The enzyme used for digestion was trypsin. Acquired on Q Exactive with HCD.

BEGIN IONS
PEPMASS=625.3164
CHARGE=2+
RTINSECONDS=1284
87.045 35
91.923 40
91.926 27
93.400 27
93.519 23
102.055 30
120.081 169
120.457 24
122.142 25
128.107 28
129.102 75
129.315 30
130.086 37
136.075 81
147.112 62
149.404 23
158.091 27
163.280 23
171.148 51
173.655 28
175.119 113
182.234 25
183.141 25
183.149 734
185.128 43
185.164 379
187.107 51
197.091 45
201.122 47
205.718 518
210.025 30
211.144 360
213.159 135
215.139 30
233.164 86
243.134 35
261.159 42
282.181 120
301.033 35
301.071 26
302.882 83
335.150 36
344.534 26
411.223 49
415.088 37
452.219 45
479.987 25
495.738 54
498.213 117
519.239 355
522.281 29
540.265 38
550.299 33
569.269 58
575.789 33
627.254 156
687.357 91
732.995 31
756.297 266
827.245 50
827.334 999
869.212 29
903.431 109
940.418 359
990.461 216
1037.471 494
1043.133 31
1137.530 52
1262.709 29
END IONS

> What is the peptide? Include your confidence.
VLPLAEEYC(cam)R (99%)

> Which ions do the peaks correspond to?
102.055 -> imm E, 136.075 -> imm Y, 158.091 -> y1-NH3, 175.119 -> y1, 183.149 -> int(LP-CO), 185.128 -> int(LA), 185.164 -> a2, 211.144 -> int(LP), 213.159 -> b2, 282.181 -> int(PLA), 335.150 -> y2, 411.223 -> int(PLAE), 498.213 -> y3, 519.239 -> y8²⁺, 540.265 -> int(PLAEE), 627.254 -> y4, 756.297 -> y5, 827.334 -> y6, 940.418 -> y7, 1037.471 -> y8
Probably mixed in: IFSSEHDIFR, charge 2, m/z 625.81; its peaks: 261.159 -> b2, 550.299 -> y4, 687.357 -> y5, 903.431 -> y7, 990.461 -> y8, 1137.530 -> y9